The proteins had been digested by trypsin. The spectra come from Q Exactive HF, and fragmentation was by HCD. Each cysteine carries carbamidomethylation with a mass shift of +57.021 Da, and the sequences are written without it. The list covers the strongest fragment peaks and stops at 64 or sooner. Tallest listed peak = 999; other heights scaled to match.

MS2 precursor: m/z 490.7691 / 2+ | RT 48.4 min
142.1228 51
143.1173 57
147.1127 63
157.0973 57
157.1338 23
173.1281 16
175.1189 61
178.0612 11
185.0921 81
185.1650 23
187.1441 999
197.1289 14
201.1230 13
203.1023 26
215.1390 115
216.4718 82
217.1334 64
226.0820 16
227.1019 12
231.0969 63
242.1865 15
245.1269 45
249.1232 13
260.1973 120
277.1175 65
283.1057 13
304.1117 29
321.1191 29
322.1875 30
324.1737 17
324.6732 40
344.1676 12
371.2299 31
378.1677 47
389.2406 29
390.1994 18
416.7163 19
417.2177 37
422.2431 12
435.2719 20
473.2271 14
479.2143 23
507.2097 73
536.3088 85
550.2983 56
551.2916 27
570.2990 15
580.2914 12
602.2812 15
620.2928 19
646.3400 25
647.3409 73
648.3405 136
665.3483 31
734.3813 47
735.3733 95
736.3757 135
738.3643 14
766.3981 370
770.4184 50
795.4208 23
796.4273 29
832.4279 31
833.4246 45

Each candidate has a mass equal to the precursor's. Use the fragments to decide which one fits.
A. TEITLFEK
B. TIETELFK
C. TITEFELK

C, which is TITEFELK.

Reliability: 0.99
What each peak is:
147.1127,y1
187.1441,a2
197.1289,b2-H2O
203.1023,int TE-CO
215.1390,b2
231.0969,int TE
242.1865,y2-H2O
249.1232,int EF-CO
260.1973,y2
277.1175,int EF
324.1737,y5-H2O++
371.2299,y3-H2O
378.1677,int TEF
389.2406,y3
390.1994,int FEL
507.2097,int TEFE
536.3088,y4
647.3409,y5-H2O
665.3483,y5
766.3981,y6